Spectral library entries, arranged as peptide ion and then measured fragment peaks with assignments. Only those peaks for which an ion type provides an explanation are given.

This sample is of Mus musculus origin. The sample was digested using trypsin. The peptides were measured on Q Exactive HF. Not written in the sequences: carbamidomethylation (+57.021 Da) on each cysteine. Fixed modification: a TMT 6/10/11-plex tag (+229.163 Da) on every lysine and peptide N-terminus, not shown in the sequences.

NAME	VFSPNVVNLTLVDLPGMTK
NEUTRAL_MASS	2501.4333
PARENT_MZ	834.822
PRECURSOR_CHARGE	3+
120.081 (8) = imm F
155.082 (9) = internal PG
187.144 (8) = internal LT-CO
200.140 (4) = internal NL-CO
212.103 (13) = internal PN
214.119 (8) = internal NV
215.140 (10) = internal LT
228.134 (9) = internal NL
230.171 (41) = cleaved tag
301.244 (6) = a1
311.172 (26) = internal PNV
328.187 (3) = internal LVD
329.182 (4) = internal NLT
329.239 (15) = b1
376.276 (26) = y1
381.724 (3) = y5²⁺
410.240 (6) = internal PNVV
476.307 (18) = b2
477.324 (27) = y2
535.345 (3) = a3
545.328 (9) = b3-H2O
563.340 (44) = b3
608.366 (9) = y3
665.387 (20) = y4
700.409 (4) = y11-NH3²⁺
744.435 (4) = y5-H2O
746.440 (7) = a5
762.440 (93) = y5
774.436 (100) = b5
845.510 (22) = a6
873.505 (68) = b6
972.573 (34) = b7
990.552 (10) = y7
1086.617 (16) = b8
1089.618 (5) = y8
1199.694 (3) = b9
1282.729 (3) = b10-H2O
Probability: 0.99

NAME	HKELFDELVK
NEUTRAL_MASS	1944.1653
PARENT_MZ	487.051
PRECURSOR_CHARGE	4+
102.056 (10) = imm E
110.072 (3) = imm H
120.081 (26) = imm F
184.119 (4) = b1²⁺
230.171 (48) = cleaved tag
245.077 (3) = internal DE
263.103 (3) = internal FD
285.182 (7) = b3³⁺
322.877 (3) = b4³⁺
339.235 (3) = a1
362.747 (9) = b2²⁺
367.230 (7) = b1
376.276 (100) = y1
427.269 (62) = b3²⁺
475.345 (68) = y2
483.811 (23) = b4²⁺
557.346 (13) = b5²⁺
588.430 (8) = y3
614.860 (95) = b6²⁺
679.381 (19) = b7²⁺
Probability: 0.99